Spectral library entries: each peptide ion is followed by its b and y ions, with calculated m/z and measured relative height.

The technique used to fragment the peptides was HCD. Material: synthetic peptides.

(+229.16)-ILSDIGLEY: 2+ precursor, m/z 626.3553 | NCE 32
mass=828.50;height=999 [b6]|mass=658.40;height=380 [b4]|
mass=941.59;height=310 [b7]|mass=771.48;height=150 [b5]|
mass=182.08;height=110 [y1]|mass=1070.63;height=100 [b8]|
mass=343.25;height=40 [b1]|mass=456.34;height=40 [b2]|
mass=311.12;height=30 [y2]|mass=543.37;height=20 [b3]

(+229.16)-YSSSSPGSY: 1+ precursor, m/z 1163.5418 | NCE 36
mass=654.33;height=999 [b4]|mass=741.36;height=739 [b5]|
mass=567.30;height=669 [b3]|mass=393.23;height=629 [b1]|
mass=480.27;height=539 [b2]|mass=423.19;height=270 [y4]|
mass=895.44;height=140 [b7]|mass=982.47;height=90 [b8]|
mass=269.11;height=70 [y2]|mass=182.08;height=50 [y1]|
mass=510.22;height=50 [y5]|mass=326.13;height=30 [y3]|
mass=838.41;height=10 [b6]

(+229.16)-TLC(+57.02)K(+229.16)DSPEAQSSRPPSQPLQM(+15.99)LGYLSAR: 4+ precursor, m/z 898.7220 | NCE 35
mass=538.81;height=999 [b5++]|mass=582.33;height=314 [b6++]|
mass=695.38;height=228 [b8++]|mass=175.12;height=171 [y1]|
mass=889.47;height=171 [b20+++]|mass=640.34;height=143 [b13+++]|
mass=776.74;height=143 [b17+++]|mass=846.78;height=143 [b19+++]|
mass=1100.58;height=143 [b16++]|mass=1258.63;height=143 [y23++]|
mass=666.36;height=114 [y6]|mass=794.92;height=114 [b10++]|
mass=837.44;height=114 [y15++]|mass=1164.60;height=114 [b17++]|
mass=730.89;height=86 [b9++]|mass=779.44;height=86 [y7]|
mass=938.48;height=86 [b21+++]|mass=1066.55;height=86 [y19++]|
mass=1215.12;height=86 [y22++]|mass=331.22;height=57 [b1]|
mass=444.30;height=57 [b2]|mass=481.30;height=57 [b4++]|
mass=838.44;height=57 [b11++]|mass=960.01;height=57 [b13++]|
mass=995.18;height=57 [b23+++]|mass=1076.62;height=57 [b5]|
mass=1269.67;height=57 [b19++]|mass=246.16;height=29 [y2]|
mass=333.19;height=29 [y3]|mass=446.27;height=29 [y4]|
mass=632.84;height=29 [y11++]|mass=809.09;height=29 [b18+++]|
mass=926.48;height=29 [y8]|mass=976.18;height=29 [b22+++]|
mass=1054.54;height=29 [y9]|mass=1087.89;height=29 [y27+++]|
mass=1102.07;height=29 [y20++]|mass=1264.67;height=29 [y11]

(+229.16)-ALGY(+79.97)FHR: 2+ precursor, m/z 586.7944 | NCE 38
mass=175.12;height=999 [y1]|mass=301.21;height=270 [b1]|
mass=714.34;height=270 [b4]|mass=861.41;height=250 [b5]|
mass=998.47;height=200 [b6]|mass=414.29;height=180 [b2]|
mass=872.38;height=170 [y6]|mass=759.30;height=150 [y5]|
mass=471.31;height=120 [b3]|mass=499.74;height=110 [b6++]|
mass=312.18;height=80 [y2]|mass=702.28;height=30 [y4]|
mass=459.25;height=20 [y3]